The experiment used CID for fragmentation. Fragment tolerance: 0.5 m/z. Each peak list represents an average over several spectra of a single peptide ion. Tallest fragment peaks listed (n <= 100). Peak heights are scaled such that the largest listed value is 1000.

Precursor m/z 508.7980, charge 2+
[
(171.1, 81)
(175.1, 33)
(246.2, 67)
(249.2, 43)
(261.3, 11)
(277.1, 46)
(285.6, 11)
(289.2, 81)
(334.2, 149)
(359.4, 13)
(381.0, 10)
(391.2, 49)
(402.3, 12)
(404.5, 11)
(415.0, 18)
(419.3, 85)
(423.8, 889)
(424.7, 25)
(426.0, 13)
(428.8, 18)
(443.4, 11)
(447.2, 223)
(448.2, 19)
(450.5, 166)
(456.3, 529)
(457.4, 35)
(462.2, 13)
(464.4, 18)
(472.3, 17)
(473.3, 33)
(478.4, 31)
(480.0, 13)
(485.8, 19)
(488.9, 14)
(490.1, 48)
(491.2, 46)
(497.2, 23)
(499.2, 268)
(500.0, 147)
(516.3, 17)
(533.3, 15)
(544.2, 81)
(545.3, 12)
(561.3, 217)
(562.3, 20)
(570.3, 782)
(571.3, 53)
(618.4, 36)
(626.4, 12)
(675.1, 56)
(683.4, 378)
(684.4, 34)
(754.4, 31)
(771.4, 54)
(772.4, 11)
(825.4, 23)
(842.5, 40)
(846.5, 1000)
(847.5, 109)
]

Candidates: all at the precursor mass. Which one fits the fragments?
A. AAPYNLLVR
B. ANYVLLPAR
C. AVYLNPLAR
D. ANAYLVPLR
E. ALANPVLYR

C
Matches (b and y ions) = 4 for A, 9 for B, 16 for C, 5 for D and 4 for E.

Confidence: 99%
Assigned peaks: 171.1 (b_2), 175.1 (y_1), 246.2 (y_2), 334.2 (b_3), 419.3 (a_4), 423.8 (y_7(2+)), 447.2 (b_4), 448.2 (b_4+i), 456.3 (y_4), 457.4 (y_4+i), 473.3 (y_8(2+)), 544.2 (b_5-NH3), 545.3 (b_5-NH3+i), 561.3 (b_5), 562.3 (b_5+i), 570.3 (y_5), 571.3 (y_5+i), 683.4 (y_6), 684.4 (y_6+i), 754.4 (b_7-NH3), 771.4 (b_7), 772.4 (b_7+i), 825.4 (b_8-NH3), 842.5 (b_8), 846.5 (y_7), 847.5 (y_7+i)